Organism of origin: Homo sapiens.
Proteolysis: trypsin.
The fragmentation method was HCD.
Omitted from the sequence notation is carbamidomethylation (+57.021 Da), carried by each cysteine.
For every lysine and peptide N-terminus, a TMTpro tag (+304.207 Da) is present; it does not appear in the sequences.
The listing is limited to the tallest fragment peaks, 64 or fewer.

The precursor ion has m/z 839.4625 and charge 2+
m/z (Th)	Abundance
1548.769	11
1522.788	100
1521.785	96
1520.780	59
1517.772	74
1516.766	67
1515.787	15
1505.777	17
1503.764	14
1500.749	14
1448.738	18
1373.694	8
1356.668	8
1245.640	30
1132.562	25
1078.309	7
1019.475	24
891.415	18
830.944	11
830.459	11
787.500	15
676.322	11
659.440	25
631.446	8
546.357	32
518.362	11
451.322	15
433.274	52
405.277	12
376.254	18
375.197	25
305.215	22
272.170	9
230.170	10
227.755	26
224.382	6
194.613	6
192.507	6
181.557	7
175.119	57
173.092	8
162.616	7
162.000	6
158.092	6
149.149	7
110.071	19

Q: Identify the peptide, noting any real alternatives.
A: QLLQSQATEAER
Confidence: 99%
Lower-ranked matches: -

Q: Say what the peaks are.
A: 158.092 -> y1-NH3 | 175.119 -> y1 | 305.215 -> intact tag | 375.197 -> y3 | 405.277 -> a1 | 433.274 -> b1 | 518.362 -> a2 | 546.357 -> b2 | 631.446 -> a3 | 659.440 -> b3 | 676.322 -> y6 | 787.500 -> b4 | 830.459 -> precursor-H2O 2+ | 830.944 -> precursor-NH3 2+ | 891.415 -> y8 | 1019.475 -> y9 | 1132.562 -> y10 | 1245.640 -> y11

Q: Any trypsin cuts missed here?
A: None.

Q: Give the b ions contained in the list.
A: b1, b2, b3 and b4.